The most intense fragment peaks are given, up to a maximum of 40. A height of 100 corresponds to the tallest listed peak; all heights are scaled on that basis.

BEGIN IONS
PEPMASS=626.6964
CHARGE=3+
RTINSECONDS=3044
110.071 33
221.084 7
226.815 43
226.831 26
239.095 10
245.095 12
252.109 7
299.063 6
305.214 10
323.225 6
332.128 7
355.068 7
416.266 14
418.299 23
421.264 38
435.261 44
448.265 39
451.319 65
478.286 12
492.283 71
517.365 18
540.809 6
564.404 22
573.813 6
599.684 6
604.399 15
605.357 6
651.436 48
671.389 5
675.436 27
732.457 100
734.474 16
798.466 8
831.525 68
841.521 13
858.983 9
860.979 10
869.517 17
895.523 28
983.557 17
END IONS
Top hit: [TMTpro]-LVSAGHNPM[Oxidation]SIK[TMTpro]
How sure: 99%
Calculated mass: 1877.0690 Da; Precursor mass error: -0.9 ppm; Explained intensity: 79%; Cleavages seen: 11 of 11; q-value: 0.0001; Protein: Chaperonin GroEL (groEL, Q6MRI1); Residues: 105-116
Peak annotations:
- 451.32: y1
- 564.40: y2
- 651.44: y3
- 798.47: y4
- 895.52: y5
- 448.27: y5^2
- 573.81: y7^2
- 418.30: b1
- 517.37: b2
- 604.40: b3
- 675.44: b4
- 732.46: b5
- 869.52: b6
- 435.26: b6^2
- 983.56: b7
- 492.28: b7^2
- 540.81: b8^2
- 734.47: y4-CH4SO
- 831.53: y5-CH4SO
- 416.27: y5-CH4SO^2
- 841.52: a6
- 245.10: int. PM[Oxidation]
- 252.11: int. HN
- 332.13: int. PM[Oxidation]S
- 110.07: imm H
- 305.21: whole tag

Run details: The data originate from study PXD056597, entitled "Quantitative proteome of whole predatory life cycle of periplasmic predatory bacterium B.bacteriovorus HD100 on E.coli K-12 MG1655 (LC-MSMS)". Taxonomy: Bdellovibrio bacteriovorus HD100. Experimental condition: strain: HD100 and K-12 MG1655; material: cell pellet; genotype: wild type; medium: Ca/HEPES buffer. Peptides were generated by digestion with trypsin. Spectra were acquired on Orbitrap Fusion Lumos.